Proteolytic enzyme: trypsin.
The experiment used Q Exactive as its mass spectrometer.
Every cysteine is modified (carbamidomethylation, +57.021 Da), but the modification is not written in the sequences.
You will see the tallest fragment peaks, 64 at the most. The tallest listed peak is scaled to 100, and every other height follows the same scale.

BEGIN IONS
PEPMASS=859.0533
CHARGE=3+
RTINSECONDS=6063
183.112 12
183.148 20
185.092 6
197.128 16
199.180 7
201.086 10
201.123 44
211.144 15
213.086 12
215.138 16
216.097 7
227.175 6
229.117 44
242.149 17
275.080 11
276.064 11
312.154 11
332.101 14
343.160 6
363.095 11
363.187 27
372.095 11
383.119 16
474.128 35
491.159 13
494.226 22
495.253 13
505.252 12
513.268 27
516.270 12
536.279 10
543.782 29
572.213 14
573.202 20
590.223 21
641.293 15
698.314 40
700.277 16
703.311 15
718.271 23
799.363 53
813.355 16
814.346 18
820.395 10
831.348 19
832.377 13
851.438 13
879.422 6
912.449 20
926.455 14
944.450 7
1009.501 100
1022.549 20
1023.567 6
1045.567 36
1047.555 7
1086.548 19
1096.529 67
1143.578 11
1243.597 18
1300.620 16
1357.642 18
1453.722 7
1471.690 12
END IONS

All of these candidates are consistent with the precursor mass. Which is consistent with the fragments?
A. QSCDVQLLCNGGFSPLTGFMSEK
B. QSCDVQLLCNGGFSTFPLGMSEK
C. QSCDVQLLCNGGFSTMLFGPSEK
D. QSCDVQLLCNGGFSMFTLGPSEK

Option A: QSCDVQLLCNGGFSPLTGFMSEK. Compare the matched b and y ions: 17 for A, 14 for B, 13 for C and 13 for D.

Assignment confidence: 0.90
Interpreted peaks:
mz,ion
363.187,y3
494.226,y4
641.293,y5
698.314,y6
799.363,y7
912.449,y8
1009.501,y9
505.252,y9 2+
1096.529,y10
1243.597,y11
1300.620,y12
1357.642,y13
1471.690,y14
216.097,b2
491.159,b4
590.223,b5
944.450,b8
474.128,b4-NH3
572.213,b5-H2O
573.202,b5-NH3
700.277,b6-H2O
813.355,b7-H2O
814.346,b7-NH3
183.148,int PL-CO
185.092,int SP
197.128,int LT-H2O
199.180,int LL-CO
211.144,int PL
215.138,int LT
227.175,int LL
242.149,int QL
275.080,int CN
276.064,int CD
332.101,int CNG
343.160,int DVQ
363.095,int SCD